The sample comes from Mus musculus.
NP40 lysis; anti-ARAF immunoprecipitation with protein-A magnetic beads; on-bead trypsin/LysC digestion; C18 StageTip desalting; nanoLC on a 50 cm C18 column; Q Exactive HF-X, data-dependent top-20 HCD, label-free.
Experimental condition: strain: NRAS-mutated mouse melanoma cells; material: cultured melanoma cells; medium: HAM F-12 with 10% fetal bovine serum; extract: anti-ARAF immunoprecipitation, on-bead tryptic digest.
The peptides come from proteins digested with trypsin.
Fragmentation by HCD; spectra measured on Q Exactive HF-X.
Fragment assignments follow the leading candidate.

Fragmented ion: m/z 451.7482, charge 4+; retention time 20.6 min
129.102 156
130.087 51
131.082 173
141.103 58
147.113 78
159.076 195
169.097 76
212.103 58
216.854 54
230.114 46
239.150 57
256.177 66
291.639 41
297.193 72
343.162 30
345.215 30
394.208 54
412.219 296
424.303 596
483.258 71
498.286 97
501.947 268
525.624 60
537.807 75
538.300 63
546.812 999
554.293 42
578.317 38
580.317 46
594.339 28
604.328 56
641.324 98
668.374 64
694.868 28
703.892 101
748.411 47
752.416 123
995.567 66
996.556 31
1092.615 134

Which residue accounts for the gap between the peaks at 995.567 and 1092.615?
For a gap of 97.048, the match is proline (P), with residue mass 97.053.

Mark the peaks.
y1-H2O 129.102, y1-NH3 130.087, a2 131.082, internal AP-CO 141.103, y1 147.113, b2 159.076, internal AP 169.097, b3-H2O 212.103, b3 230.114, internal PAK 297.193, y3 345.215, b13+++ 412.219, y10++ 498.286, y15+++ 501.947, y16+++ 525.624, y11-H2O++ 537.807, y11-NH3++ 538.300, y11++ 546.812, y18+++ 578.317, internal PPARTA 594.339, y12++ 604.328, y13++ 668.374, y14++ 703.892, y15++ 752.416, y10 995.567, y11 1092.615

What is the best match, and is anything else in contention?
1. ASAAPAKDPPARTAPGPTK, 0.99

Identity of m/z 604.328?
The peak at m/z 604.328 is assigned to y12++, which represents the last 12 residues (DPPARTAPGPTK), charge 2+.